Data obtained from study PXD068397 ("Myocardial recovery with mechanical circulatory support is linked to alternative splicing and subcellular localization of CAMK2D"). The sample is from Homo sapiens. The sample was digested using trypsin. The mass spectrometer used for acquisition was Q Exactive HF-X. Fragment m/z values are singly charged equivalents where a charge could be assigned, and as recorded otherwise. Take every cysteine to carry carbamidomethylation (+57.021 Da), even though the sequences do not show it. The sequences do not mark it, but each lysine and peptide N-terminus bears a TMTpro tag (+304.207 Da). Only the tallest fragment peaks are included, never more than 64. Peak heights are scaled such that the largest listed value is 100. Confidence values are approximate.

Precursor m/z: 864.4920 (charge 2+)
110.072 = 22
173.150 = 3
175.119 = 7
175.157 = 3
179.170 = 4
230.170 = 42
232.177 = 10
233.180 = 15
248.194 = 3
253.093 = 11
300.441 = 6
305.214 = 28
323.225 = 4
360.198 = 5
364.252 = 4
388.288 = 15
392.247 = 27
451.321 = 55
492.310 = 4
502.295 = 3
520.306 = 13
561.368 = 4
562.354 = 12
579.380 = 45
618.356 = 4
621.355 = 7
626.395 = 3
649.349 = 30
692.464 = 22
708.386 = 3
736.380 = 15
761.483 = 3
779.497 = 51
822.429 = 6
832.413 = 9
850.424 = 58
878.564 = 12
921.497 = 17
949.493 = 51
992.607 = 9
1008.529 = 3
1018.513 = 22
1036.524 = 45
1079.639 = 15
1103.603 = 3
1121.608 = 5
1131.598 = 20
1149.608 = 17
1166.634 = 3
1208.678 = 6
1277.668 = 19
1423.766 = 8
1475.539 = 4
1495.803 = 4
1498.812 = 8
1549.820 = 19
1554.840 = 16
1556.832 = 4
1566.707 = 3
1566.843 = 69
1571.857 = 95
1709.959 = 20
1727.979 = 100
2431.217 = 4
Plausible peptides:
* SQESNVSIQK 0.99
Molecular formula: C61[13C]14H128N16[15N]4O25 | Calculated mass: 1726.9711 Da | Share of listed intensity explained: 64% | Bond coverage: 9 of 9 | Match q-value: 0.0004 | From protein: Thyroid receptor-interacting protein 11 (TRIP11, Q15643) | Protein's organism: Homo sapiens | Order taken from the database: none
Fragment ions:
- 451.321: y1
- 579.380: y2
- 692.464: y3
- 779.497: y4
- 878.564: y5
- 992.607: y6
- 1079.639: y7
- 1208.678: y8
- 392.247: b1
- 520.306: b2
- 649.349: b3
- 736.380: b4
- 850.424: b5
- 949.493: b6
- 1036.524: b7
- 1149.608: b8
- 1277.668: b9
- 561.368: y2-18
- 562.354: y2-17
- 761.483: y4-18
- 502.295: b2-18
- 832.413: b5-18
- 1018.513: b7-18
- 1131.598: b8-18
- 364.252: a1
- 492.310: a2
- 621.355: a3
- 708.386: a4
- 822.429: a5
- 921.497: a6
- 1008.529: a7
- 1121.608: a8
- 1727.979: precursor
- 305.214: cleaved tag